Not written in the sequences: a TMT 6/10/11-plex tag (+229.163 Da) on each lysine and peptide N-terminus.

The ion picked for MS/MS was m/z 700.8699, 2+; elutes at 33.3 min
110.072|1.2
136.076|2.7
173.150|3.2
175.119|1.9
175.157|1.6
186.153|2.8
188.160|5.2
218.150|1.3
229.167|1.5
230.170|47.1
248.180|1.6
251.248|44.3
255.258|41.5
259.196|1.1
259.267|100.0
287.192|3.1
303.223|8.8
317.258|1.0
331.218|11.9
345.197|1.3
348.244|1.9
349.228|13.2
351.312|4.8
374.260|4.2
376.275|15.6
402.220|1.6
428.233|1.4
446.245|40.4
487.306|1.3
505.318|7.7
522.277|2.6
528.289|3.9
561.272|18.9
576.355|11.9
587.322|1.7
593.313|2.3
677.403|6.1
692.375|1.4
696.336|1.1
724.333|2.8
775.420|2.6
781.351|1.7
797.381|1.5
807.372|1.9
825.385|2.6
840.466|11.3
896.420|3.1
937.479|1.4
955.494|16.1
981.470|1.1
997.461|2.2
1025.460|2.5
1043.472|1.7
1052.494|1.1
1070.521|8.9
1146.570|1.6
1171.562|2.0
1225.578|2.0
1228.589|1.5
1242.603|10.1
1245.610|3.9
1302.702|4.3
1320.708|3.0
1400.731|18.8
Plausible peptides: {"TN[Deamidated]DYTAEK": "99%"}
Mods: deamidation on N2
Error: +1.1 ppm
Bonds covered: 7 of 7
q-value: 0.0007
Protein match: Uncharacterized protein (KIW84_040763, A0A9D5AKI1)
Ions assigned: tag ion (230.170); b(2) (446.245); b(3) (561.272); parent (1400.731); y(6) (955.494); y(1) (376.275); b(1) (331.218); y(3) (576.355); y(5) (840.466); y(7) (1070.521); a(1) (303.223); y(2) (505.318); y(4) (677.403); b(6) (896.420); b(4) (724.333); immonium Y (136.076); b(5) (825.385); b(7) (1025.460); a(7) (997.461); b(5)-H2O (807.372); y(6)-H2O (937.479); b(2)-H2O (428.233); y(2)-H2O (487.306); a(4) (696.336)

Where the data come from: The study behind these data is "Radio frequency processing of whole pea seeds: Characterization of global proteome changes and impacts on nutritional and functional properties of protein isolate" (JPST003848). The sample comes from Lathyrus oleraceus subsp. oleraceus. Experimental condition: material: seed protein isolate. Digestion protease: trypsin. The measurements were made on Q Exactive.